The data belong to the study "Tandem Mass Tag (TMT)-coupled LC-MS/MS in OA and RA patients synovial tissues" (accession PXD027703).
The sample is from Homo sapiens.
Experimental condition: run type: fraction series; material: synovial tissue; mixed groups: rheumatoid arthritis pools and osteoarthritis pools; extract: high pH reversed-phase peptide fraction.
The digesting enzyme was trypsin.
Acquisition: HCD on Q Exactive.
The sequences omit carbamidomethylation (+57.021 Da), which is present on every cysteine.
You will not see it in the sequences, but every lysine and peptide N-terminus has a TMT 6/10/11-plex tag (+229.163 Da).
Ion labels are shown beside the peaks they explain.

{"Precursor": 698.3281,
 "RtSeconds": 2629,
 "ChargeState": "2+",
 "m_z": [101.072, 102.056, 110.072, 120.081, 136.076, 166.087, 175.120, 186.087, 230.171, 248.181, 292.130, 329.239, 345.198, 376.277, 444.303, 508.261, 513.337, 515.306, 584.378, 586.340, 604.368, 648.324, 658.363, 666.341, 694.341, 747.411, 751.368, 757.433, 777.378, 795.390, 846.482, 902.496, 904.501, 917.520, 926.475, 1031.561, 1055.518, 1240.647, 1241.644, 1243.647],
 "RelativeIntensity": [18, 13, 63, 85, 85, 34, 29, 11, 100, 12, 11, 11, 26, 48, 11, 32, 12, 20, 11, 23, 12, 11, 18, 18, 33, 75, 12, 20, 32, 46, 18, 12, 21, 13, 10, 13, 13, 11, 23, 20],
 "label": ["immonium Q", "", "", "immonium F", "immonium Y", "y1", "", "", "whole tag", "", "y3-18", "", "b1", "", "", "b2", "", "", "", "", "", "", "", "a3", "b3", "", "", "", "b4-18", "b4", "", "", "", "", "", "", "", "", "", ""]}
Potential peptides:
1) DYWTYQGSF - 99%
Formula: C64[13C]4H87N12[15N]O19 | Intensity explained: 48% | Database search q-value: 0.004 | Protein: Carbonic anhydrase 3 (CA3, P07451) | Location: 189-197 | Precursor neutral mass: 1394.642 Da | Termini: one end was not made by the enzyme | Residues the ladder does not order: Y5-S8